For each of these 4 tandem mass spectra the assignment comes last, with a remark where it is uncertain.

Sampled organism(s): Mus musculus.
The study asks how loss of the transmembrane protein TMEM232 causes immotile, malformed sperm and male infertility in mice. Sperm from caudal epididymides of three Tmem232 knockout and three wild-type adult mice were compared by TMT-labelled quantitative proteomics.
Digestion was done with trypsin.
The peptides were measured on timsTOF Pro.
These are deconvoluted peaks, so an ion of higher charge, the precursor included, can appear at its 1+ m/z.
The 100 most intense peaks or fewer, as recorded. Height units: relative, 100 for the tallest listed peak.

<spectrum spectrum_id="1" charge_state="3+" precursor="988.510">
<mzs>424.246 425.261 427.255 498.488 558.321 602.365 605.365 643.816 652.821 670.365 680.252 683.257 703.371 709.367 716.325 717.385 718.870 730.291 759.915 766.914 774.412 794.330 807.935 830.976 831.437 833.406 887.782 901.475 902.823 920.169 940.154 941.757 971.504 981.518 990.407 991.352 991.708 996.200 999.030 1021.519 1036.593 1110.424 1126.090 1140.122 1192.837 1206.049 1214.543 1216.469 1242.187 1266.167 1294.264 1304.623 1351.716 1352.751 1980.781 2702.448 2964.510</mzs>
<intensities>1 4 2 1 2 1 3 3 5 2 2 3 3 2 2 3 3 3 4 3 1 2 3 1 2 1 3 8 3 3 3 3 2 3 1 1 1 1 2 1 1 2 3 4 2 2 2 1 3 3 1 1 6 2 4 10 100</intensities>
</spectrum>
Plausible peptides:
1. TC[Carbamidomethyl]PPTKPGMLNVHLLPHTHDDVGWLK (prob. 60%)
What each peak is: 2702.448 y24+, 901.475 y24+++, 1351.716 y24++, 652.821 y11++, 643.816 y11-H2O++, 717.385 y6+, 709.367 y12++, 1304.623 y11+, 602.365 y5+

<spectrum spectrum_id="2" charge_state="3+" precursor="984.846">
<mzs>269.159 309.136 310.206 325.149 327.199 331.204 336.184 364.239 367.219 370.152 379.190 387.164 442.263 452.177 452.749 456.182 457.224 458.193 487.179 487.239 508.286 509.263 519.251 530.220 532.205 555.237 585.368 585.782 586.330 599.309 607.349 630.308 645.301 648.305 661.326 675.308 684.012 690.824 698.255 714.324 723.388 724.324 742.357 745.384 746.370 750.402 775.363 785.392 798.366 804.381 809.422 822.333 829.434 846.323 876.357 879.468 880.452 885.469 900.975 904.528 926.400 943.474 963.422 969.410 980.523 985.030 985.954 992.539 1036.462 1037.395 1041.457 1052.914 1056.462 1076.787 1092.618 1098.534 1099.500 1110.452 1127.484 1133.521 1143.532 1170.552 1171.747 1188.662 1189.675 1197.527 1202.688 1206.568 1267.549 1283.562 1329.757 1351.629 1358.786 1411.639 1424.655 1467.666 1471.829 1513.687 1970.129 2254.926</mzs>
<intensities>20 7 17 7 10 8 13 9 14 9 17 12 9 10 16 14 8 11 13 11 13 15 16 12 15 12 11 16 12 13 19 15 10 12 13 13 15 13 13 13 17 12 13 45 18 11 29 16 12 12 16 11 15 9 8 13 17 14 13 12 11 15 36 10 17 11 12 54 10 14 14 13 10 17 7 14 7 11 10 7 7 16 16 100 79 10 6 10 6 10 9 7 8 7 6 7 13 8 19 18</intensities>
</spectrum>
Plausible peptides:
1. AALEFQDGMYANLGIGIPVLASNYISPK (prob. 90%)
Formula: C135H210N32O40S
Monoisotopic mass: 2951.5103 Da
Matched intensity: 26%
Backbone bonds with an ion: 11 of 27
What each peak is: 1188.662 y11+, 1189.675 y11+ isotope, 992.539 y9+, 963.422 b9+, 775.363 b7+, 607.349 y5+, 879.468 y8+, 1471.829 y14+, 586.330 y11-NH3++, 1197.527 b11+, 331.204 y3+, 1358.786 y13+, 1424.655 b13+

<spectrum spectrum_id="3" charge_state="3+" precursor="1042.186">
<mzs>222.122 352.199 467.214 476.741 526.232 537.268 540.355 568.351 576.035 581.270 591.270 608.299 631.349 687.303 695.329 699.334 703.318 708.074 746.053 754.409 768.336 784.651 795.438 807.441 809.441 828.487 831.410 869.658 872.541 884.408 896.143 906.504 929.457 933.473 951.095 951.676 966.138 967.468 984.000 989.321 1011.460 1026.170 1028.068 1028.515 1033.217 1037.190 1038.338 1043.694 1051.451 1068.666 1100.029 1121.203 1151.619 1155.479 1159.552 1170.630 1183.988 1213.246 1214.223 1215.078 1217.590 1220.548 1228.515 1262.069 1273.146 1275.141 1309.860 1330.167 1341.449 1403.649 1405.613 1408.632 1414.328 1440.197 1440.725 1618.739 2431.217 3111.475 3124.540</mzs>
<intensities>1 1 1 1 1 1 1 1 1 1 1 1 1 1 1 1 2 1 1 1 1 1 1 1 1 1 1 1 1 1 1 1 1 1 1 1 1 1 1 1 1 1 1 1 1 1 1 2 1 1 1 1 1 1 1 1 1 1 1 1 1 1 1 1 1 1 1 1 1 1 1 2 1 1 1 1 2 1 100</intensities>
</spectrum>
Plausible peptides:
1. IDTHNIIVNQLVFPDPEKPC[Carbamidomethyl]KMC[Carbamidomethyl]EAR (prob. 60%)
What each peak is: 3124.540 prec+, 2431.217 y20+, 703.318 y11++, 581.270 b5+, 631.349 b11++, 807.441 b7+, 1051.451 y8+, 1440.197 b24++, 754.409 b13++, 1159.552 y19++, 906.504 b8+, 1405.613 y11+, 526.232 y8++

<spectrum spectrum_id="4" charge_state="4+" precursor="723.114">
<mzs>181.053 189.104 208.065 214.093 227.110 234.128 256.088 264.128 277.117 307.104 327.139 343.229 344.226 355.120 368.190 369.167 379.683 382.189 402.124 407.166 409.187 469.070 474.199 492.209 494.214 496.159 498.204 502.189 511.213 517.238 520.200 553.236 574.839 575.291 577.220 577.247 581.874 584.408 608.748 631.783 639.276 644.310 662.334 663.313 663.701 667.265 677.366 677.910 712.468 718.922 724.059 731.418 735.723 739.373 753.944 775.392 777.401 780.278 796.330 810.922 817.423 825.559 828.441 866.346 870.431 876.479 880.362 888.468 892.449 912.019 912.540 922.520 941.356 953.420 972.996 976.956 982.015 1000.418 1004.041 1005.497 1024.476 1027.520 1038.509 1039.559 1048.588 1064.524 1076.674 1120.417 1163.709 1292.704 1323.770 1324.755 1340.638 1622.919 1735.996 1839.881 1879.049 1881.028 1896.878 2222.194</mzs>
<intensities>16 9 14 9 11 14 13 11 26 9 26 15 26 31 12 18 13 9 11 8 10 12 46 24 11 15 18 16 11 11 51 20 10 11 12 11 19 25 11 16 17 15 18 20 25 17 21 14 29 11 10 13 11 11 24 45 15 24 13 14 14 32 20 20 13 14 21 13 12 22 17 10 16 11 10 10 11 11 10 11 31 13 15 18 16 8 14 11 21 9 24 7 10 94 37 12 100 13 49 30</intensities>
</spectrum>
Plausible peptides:
1. EENFFESQGSIDALC[Carbamidomethyl]SHLLQLKPVK (prob. 90%)
Formula: C128H201N33O41S
Monoisotopic mass: 2888.4378 Da
Matched intensity: 24%
Backbone bonds with an ion: 11 of 24
Organism: Mus musculus
What each peak is: 1879.049 y17+, 520.200 b4+, 825.559 y7+, 355.120 b3-H2O+, 712.468 y6+, 584.408 y5+, 492.209 a4+, 753.944 y13++, 581.874 y10++, 667.265 b5+, 639.276 a5+, 502.189 b4-H2O+, 343.229 y3+, 796.330 b6+, 511.213 internal FFES, 1004.041 y18++, 409.187 internal NFF